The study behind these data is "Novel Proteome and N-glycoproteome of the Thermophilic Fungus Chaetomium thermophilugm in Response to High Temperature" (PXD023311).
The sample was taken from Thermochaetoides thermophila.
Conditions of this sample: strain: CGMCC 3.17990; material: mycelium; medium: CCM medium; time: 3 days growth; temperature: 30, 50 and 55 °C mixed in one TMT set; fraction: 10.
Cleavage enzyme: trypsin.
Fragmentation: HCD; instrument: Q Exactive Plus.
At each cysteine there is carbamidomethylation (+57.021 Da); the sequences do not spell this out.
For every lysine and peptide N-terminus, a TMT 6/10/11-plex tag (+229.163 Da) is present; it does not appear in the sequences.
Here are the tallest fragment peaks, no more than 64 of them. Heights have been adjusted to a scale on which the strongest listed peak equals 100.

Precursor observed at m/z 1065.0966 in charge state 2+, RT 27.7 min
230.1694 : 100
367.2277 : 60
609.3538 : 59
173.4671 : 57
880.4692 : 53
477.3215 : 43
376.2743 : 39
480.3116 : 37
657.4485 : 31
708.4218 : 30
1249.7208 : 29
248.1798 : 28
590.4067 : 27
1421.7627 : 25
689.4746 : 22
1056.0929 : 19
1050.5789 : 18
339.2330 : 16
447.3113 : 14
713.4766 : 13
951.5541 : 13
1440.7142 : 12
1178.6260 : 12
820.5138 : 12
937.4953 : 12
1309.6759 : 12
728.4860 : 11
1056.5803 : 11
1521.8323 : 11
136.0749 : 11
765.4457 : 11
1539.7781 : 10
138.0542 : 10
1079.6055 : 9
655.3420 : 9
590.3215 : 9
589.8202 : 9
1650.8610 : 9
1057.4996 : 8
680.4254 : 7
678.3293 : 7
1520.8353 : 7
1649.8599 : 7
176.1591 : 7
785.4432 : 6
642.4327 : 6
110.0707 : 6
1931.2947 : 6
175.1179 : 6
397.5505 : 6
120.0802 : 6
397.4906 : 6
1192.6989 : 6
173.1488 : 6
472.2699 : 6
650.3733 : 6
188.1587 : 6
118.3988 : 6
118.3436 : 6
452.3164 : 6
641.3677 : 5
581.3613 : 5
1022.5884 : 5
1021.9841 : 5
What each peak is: [(376.2743, "y1"), (477.3215, "y2"), (590.4067, "y3"), (689.4746, "y4"), (820.5138, "y5"), (951.5541, "y6"), (1079.6055, "y7"), (1192.6989, "y8"), (1249.7208, "y9"), (1421.7627, "y11"), (1520.8353, "y12"), (1649.8599, "y13"), (367.2277, "b1"), (480.3116, "b2"), (609.3538, "b3"), (708.4218, "b4"), (765.4457, "b5"), (880.4692, "b6"), (937.4953, "b7"), (1050.5789, "b8"), (1178.6260, "b9"), (589.8202, "b9^2+"), (1309.6759, "b10"), (655.3420, "b10^2+"), (1440.7142, "b11"), (1539.7781, "b12"), (339.2330, "a1"), (452.3164, "a2"), (581.3613, "a3"), (680.4254, "a4"), (1056.0929, "precursor-18^2+"), (1056.5803, "precursor-17^2+"), (110.0707, "Imm-H"), (230.1694, "cleaved tag"), (590.3215, "b9^2+ M+1"), (1521.8323, "y12 M+1"), (1650.8610, "y13 M+1")]
Putative peptide: HIEVGDGLQMMVITK
Confidence: 99%
Close rivals: none
PTMs: only the fixed ones
Calculated monoisotopic mass: 2128.1790 Da
Cleavages seen: 14 of 14
Source protein: Putative proteasome protein (CTHT_0010260, G0S0J7)
Residues: 238-252
Species: Chaetomium thermophilum
Measured neutral mass: 2128.179 Da
Residues whose order the peaks leave open: none